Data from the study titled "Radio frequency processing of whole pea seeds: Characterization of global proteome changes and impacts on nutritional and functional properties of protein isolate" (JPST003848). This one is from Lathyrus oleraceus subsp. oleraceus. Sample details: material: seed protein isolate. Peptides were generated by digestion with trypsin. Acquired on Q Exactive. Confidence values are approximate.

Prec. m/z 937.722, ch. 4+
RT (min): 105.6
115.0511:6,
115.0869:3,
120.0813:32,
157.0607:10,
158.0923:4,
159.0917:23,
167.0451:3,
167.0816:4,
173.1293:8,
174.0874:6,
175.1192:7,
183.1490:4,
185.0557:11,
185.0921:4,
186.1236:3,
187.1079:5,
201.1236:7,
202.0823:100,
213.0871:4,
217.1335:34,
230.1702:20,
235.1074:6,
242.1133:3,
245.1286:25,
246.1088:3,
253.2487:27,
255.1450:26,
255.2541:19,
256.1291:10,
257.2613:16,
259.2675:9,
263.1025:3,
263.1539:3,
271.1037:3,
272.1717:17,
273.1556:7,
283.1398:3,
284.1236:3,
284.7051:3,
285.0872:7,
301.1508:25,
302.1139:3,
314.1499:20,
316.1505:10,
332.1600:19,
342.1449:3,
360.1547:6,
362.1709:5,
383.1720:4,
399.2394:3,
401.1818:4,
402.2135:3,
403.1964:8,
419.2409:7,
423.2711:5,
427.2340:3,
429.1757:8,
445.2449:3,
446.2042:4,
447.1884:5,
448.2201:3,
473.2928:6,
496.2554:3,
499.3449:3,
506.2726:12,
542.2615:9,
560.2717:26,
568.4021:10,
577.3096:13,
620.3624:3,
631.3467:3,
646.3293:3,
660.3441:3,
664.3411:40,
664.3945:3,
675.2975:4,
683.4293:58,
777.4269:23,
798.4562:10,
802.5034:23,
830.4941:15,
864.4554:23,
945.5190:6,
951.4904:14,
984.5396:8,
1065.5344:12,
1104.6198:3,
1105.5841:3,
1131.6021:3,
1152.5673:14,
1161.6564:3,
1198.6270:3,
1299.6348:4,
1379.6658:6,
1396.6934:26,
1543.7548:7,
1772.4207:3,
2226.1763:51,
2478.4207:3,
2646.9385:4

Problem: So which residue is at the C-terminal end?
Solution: R, that is, arginine.

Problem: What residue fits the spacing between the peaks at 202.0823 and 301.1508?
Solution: Subtraction gives 99.0685, which matches the residue mass of valine (V) (99.0684).

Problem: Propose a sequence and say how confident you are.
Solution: SNVFDPFSLDVWDPLK[+229.1629]DFPFSNSSLSASFPR
Est. probability: 99%
Not ruled out: none

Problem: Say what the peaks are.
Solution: [(175.1192, "y1"), (272.1717, "y2"), (419.2409, "y3"), (506.2726, "y4"), (577.3096, "y5"), (664.3411, "y6"), (777.4269, "y7"), (864.4554, "y8"), (951.4904, "y9"), (1065.5344, "y10"), (1152.5673, "y11"), (1299.6348, "y12"), (1396.6934, "y13"), (1543.7548, "y14"), (2226.1763, "y18"), (202.0823, "b2"), (301.1508, "b3"), (448.2201, "b4"), (158.0923, "y1-NH3"), (255.1450, "y2-NH3"), (402.2135, "y3-NH3"), (245.1286, "y4-NH3++"), (646.3293, "y6-H2O"), (1379.6658, "y13-NH3"), (185.0557, "b2-NH3"), (283.1398, "b3-H2O"), (284.1236, "b3-NH3"), (174.0874, "a2"), (273.1556, "a3"), (173.1293, "int(SL-CO)"), (185.0921, "int(DP-CO)"), (201.1236, "int(SL)"), (213.0871, "int(DP)"), (235.1074, "int(FS)"), (246.1088, "int(SAS)"), (263.1025, "int(FD)"), (302.1139, "int(WD)"), (314.1499, "int(PFS-H2O)"), (316.1505, "int(SLD)"), (332.1600, "int(PFS)"), (360.1547, "int(FDP)"), (362.1709, "int(VFD)"), (401.1818, "int(DVW)"), (403.1964, "int(ASFP)"), (445.2449, "int(PFSL)"), (446.2042, "int(PFSN)"), (447.1884, "int(DPFS)"), (473.2928, "int(K[+229.1629]D)"), (560.2717, "int(PFSLD)"), (568.4021, "int(PLK[+229.1629])"), (620.3624, "int(K[+229.1629]DF)"), (683.4293, "int(DPLK[+229.1629])"), (830.4941, "int(PLK[+229.1629]DF)"), (120.0813, "Imm-F"), (159.0917, "Imm-W"), (230.1702, "cleaved tag")]

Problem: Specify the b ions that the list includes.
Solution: b2, b3 and b4.